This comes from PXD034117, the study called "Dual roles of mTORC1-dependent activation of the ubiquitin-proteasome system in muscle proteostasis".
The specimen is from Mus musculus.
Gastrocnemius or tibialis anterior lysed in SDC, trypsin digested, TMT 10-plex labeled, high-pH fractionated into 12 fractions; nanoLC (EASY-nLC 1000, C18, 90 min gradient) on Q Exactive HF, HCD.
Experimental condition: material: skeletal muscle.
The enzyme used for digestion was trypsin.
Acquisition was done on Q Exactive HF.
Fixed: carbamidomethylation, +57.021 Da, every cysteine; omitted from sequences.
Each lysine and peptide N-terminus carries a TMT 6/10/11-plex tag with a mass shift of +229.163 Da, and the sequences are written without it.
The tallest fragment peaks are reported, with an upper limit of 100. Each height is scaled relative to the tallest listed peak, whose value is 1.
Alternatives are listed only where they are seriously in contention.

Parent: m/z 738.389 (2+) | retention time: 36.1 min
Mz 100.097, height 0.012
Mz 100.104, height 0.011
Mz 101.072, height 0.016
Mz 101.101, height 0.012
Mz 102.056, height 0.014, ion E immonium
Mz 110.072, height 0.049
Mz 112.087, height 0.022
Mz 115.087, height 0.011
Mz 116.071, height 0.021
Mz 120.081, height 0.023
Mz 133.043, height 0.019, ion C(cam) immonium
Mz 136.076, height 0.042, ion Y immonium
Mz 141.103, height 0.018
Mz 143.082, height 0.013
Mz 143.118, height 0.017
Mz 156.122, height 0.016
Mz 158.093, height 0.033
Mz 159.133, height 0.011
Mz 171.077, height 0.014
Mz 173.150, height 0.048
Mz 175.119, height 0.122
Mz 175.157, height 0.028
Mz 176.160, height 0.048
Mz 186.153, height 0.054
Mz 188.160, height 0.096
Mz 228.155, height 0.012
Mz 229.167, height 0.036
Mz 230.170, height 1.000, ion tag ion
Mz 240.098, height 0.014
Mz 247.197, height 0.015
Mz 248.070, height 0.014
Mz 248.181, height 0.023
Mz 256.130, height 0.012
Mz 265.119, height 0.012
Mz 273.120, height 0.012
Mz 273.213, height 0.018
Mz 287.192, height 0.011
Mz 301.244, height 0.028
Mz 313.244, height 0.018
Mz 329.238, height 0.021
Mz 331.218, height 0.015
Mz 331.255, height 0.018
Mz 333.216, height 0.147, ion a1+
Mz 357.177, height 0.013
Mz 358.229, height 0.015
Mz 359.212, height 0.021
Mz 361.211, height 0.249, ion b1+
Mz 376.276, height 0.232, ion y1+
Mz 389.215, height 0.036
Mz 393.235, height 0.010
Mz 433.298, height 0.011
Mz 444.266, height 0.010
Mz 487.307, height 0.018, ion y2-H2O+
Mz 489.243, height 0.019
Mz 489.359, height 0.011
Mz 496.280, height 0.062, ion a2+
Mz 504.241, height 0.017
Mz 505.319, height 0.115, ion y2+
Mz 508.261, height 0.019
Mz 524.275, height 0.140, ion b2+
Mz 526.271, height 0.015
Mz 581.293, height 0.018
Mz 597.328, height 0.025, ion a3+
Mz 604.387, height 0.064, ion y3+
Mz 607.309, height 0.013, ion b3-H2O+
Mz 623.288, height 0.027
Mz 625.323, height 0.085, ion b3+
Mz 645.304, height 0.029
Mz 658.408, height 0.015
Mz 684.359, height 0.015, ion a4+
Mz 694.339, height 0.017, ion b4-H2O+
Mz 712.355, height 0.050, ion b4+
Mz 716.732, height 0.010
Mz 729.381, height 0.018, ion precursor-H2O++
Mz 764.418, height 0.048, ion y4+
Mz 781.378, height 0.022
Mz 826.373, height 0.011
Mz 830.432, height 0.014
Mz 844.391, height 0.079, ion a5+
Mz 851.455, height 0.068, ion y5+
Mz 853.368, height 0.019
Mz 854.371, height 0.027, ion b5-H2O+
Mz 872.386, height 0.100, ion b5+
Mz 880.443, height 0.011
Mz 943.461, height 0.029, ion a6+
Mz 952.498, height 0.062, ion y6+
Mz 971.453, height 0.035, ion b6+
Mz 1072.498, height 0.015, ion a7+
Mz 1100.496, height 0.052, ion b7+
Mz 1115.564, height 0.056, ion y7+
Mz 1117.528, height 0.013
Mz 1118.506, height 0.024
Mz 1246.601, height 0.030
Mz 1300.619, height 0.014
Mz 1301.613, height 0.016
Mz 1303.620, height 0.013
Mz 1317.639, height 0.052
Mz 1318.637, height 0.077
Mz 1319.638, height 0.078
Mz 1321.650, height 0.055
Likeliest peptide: MYTSCVEK
Chance of being right: 99%
Modifications: only the fixed ones
Chemical formula: C58[13C]8H108N12[15N]2O19S2
From protein: Ubiquinol-cytochrome c reductase complex assembly factor 1 (Uqcc1, Q9CWU6)
Precursor neutral mass: 1474.763 Da